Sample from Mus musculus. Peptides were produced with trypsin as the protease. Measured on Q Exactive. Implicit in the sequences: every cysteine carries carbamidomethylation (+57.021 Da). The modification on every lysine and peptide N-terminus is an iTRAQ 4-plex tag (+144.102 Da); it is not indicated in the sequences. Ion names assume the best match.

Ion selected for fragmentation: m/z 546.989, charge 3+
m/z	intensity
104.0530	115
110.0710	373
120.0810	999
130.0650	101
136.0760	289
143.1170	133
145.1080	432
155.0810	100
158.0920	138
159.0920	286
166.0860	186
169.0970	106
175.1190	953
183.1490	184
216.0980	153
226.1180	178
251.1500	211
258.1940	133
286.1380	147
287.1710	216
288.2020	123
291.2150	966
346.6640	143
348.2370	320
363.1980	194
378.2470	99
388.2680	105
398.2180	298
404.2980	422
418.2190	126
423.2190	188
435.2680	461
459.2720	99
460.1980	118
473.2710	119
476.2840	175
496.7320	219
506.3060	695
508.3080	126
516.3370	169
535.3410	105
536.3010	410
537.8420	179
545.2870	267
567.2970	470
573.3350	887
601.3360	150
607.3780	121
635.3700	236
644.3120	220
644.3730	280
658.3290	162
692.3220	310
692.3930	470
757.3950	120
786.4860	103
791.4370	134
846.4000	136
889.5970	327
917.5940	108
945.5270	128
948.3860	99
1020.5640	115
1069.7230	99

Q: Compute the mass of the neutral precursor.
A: The neutral mass is 1637.945 Da, from (m/z − 1.00728) × 3.

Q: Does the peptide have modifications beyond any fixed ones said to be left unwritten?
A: The answer is no.

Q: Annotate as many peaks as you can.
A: 291.2150 is y1 +K | 348.2370 is y2 +G | 435.2680 is y3 +S | 506.3060 is y4 +A | 423.2190 is b2 +MF | 536.3010 is b3 +L | 635.3700 is b4 +V | 692.3930 is b5 +G | 1020.5640 is b9 | 945.5270 is b8-H2O | 508.3080 is a3 | 607.3780 is a4 | 216.0980 is int TGG | 104.0530 is imm M | 120.0810 is imm F | 145.1080 is intact tag

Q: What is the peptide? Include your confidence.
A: MFLVGLTGGIASGK
Chance of being right: 99%

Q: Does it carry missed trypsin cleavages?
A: There are none.

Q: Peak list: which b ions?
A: b2, b3, b4, b5 and b9.